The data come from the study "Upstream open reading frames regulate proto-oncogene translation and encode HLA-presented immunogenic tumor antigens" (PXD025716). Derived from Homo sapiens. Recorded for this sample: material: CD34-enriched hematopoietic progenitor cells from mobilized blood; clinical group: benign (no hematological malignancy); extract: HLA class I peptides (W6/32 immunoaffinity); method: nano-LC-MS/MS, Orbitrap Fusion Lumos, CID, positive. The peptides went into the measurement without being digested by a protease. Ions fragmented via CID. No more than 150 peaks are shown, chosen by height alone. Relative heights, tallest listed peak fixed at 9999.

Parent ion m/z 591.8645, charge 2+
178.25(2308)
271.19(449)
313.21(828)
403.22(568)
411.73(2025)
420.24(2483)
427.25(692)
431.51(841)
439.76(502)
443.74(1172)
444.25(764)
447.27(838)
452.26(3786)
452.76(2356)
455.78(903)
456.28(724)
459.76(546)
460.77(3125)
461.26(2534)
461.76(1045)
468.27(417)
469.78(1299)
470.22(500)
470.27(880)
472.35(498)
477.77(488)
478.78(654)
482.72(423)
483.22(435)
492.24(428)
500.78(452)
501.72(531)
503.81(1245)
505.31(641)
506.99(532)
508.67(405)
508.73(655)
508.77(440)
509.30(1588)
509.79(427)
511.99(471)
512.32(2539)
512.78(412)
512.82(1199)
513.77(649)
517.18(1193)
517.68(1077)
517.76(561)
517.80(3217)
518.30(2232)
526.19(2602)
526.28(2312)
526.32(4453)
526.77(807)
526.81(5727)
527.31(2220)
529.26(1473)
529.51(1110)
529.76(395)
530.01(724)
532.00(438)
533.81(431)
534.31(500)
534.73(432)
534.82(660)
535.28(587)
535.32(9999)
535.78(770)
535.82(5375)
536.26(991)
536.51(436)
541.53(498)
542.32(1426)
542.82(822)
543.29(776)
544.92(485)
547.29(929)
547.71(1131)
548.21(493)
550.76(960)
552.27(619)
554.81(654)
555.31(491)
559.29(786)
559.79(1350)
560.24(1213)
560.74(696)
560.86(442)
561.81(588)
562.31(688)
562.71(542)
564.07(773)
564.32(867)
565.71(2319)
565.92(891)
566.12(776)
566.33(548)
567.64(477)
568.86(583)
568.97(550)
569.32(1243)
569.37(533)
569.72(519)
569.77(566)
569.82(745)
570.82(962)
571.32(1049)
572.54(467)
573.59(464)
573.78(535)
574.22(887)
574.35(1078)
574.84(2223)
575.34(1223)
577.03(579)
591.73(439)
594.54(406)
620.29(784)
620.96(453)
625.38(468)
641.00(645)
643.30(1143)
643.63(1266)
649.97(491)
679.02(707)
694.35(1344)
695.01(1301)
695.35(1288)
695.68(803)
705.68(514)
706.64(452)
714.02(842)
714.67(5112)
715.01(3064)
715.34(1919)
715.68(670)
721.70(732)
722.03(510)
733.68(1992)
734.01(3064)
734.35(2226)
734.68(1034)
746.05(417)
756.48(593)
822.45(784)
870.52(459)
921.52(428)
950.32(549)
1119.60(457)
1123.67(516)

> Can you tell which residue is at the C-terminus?
Leucine or isoleucine [L/I].

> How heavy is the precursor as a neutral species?
1181.714 Da, from (m/z − 1.00728) × 2.

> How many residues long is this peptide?
Peptide length = 9 residues.

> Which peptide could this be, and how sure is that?
RRNHFKVLI
Conf.: firm, 99%

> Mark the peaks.
b2 at 313.21, b6-NH3++ at 411.73, b6++ at 420.24, b3 at 427.25, b7-H2O++ at 460.77, b7-NH3++ at 461.26, b7-NH3++ isotope at 461.76, b7++ at 469.78, b7++ isotope at 470.27, y4 at 472.35, b8-NH3++ at 517.80, b8-NH3++ isotope at 518.30, b8++ at 526.32, b4-NH3 at 547.29, b4 at 564.32, b5-NH3 at 694.35, y6 at 756.48, b6-NH3 at 822.45, y7 at 870.52, b7-NH3 at 921.52

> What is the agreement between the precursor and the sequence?
That is an error of -0.1 ppm, since the calculated m/z is 591.8645.